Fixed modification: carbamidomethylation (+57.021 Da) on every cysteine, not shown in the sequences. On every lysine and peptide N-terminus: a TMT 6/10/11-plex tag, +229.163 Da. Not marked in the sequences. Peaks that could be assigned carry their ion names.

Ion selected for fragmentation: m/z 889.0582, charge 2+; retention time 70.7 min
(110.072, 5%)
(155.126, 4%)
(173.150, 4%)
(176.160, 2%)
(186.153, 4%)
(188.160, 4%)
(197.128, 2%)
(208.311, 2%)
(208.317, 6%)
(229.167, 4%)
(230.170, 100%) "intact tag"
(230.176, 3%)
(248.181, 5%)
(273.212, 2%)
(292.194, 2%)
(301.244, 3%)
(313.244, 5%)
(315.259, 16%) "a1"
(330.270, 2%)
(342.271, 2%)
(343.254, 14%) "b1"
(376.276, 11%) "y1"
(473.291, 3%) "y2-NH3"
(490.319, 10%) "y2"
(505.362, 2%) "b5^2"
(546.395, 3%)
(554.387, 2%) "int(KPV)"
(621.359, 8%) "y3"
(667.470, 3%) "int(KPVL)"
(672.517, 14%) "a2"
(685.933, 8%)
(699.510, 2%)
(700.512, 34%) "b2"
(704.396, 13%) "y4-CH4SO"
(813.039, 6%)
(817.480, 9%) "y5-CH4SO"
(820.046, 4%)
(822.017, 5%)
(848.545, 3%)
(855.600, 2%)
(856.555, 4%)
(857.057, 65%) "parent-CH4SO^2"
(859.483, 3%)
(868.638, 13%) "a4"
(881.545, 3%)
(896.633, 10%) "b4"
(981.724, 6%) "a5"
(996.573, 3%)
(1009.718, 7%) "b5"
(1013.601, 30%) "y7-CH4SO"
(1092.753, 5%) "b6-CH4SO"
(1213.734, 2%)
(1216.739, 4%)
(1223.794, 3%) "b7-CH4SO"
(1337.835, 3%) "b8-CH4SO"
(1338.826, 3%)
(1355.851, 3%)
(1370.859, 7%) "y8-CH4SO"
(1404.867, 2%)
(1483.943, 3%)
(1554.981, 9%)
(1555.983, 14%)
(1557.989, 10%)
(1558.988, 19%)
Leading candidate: IKPVLM(+15.99)MNK
Probability correct: 98%
Lower-ranked matches: none
Modified residues: oxidation on M6 | Calculated monoisotopic mass: 1776.0974 Da | Mass error: +2.5 ppm | Backbone bonds with an ion: 7 of 8 | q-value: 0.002 | Source protein: Elongation factor 2 (EEF2, P13639) | Observed mass: 1776.102 Da | Order not shown by the fragments: P3-V4

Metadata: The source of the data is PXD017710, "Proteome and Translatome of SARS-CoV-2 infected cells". The origin of the sample is Homo sapiens. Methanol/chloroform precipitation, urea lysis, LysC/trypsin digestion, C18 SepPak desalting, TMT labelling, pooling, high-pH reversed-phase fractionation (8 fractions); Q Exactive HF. Sample details: run type: fraction series; material: cells; fraction: 8. Cleavage enzyme: trypsin. Note that the data were acquired on Q Exactive HF with HCD fragmentation.